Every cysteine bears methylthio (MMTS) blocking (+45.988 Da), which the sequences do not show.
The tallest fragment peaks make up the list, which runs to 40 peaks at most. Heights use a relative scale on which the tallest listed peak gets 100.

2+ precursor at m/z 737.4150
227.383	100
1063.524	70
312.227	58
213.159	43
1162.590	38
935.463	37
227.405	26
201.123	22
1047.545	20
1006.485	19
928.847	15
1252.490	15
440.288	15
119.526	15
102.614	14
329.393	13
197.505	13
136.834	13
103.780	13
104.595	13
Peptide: VLVVGAGGIGCELLK - good
Molecular formula: C65H116N16O18S2
Calculated mass: 1472.8095 Da
Precursor mass error: +4.0 ppm
Matched intensity: 43%
Bonds covered: 4 of 14
Taxon: Homo sapiens
Order not fixed by the main ion series: V1-L2, G5-A6, G7-K15
Peak labels: 935.46 = y9; 1063.52 = y11 +GA; 1162.59 = y12 +V; 213.16 = b2 +VL; 312.23 = b3 +V

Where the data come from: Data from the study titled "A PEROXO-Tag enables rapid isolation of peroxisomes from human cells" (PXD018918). The sample under study is from Homo sapiens. Sample details: strain: HEK293T; material: whole-cell lysate; extract: none (whole-cell digest); pool: Control-PEROXO and HA-PEROXO cells combined, high pH fractionated. Digestion enzyme: trypsin. Recorded on Q Exactive HF-X.